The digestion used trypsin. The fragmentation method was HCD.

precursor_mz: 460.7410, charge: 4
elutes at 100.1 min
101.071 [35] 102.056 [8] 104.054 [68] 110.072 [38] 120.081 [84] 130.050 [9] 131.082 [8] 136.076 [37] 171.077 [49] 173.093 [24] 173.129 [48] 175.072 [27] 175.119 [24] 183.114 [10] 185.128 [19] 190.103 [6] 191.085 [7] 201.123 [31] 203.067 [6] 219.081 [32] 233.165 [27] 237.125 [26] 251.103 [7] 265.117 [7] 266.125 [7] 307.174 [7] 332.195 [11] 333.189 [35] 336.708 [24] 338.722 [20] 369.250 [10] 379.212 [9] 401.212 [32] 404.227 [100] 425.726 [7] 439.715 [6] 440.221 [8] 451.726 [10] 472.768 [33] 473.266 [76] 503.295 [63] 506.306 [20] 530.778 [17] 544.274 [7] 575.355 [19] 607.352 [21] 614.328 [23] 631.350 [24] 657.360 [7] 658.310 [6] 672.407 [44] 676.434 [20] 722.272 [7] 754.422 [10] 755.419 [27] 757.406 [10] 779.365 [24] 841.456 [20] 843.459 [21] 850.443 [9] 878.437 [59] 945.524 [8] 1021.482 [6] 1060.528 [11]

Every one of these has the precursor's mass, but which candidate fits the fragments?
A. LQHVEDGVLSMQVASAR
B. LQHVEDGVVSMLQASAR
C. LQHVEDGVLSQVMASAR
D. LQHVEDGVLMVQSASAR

The answer is A, LQHVEDGVLSMQVASAR. Matched b and y ions: 9 for A, 7 for B, 7 for C and 7 for D.

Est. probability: 0.99
Matched peaks: y(4) 404.227; immonium M 104.054; y(5) 503.295; b(8) 878.437; immonium H 110.072; immonium Q 101.071; y(3) 333.189; y(6) 631.350; b(7) 779.365; y(1) 175.119; y(6)-NH3 614.328; b(10)-H2O++ 530.778; b(10)-H2O 1060.528; a(8) 850.443; b(3) 379.212; immonium E 102.056; y(6)-H2O++ 307.174; b(8)++ 439.715